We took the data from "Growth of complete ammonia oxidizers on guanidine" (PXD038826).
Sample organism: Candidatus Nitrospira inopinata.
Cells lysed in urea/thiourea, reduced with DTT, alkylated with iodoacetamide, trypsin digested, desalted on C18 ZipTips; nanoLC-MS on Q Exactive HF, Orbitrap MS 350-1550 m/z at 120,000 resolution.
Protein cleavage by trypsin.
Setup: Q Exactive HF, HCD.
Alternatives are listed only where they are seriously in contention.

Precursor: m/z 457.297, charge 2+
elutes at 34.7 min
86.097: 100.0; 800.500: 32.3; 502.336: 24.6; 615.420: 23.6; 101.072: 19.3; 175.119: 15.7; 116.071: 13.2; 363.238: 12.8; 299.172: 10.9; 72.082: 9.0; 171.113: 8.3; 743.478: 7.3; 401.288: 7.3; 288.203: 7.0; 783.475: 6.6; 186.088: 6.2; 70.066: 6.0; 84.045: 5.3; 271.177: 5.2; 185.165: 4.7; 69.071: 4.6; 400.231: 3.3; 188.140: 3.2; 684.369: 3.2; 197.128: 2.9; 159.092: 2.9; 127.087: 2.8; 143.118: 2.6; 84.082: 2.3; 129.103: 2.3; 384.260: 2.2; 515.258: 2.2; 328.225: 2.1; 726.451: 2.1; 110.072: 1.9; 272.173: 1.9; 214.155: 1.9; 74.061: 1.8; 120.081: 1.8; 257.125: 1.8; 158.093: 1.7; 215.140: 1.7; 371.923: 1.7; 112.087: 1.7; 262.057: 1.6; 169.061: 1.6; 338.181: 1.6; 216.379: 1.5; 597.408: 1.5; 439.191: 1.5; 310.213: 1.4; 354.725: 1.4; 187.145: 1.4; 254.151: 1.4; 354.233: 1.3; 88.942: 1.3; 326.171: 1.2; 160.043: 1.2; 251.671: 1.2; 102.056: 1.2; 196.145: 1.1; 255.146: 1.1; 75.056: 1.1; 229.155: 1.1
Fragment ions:
175.119  y1
288.203  y2
401.288  y3
502.336  y4
251.671  y4++
615.420  y5
743.478  y6
800.500  y7
171.113  b2
299.172  b3
158.093  y1-NH3
384.260  y3-NH3
597.408  y5-H2O
726.451  y6-NH3
363.238  y6-H2O++
783.475  y7-NH3
143.118  a2
271.177  a3
186.088  int. GQ
187.145  int. LT-CO
197.128  int. LT-H2O
215.140  int. LT
310.213  int. LTL-H2O
328.225  int. LTL
74.061  immonium T
84.045  immonium Q-NH3
86.097  immonium L/I
101.072  immonium Q
112.087  immonium R-NH3
Rank 1: IGQLTLLR
Reliability: 0.99
Alternatives: nothing close
Modifications: none | Elemental formula: C41H76N12O11 | Bond coverage: 7 of 7 | Protein match: Chlorite dismutase (NITINOP_1797, A0A0S4KWI9) | Location: 62-69 | Precursor neutral mass: 912.579 Da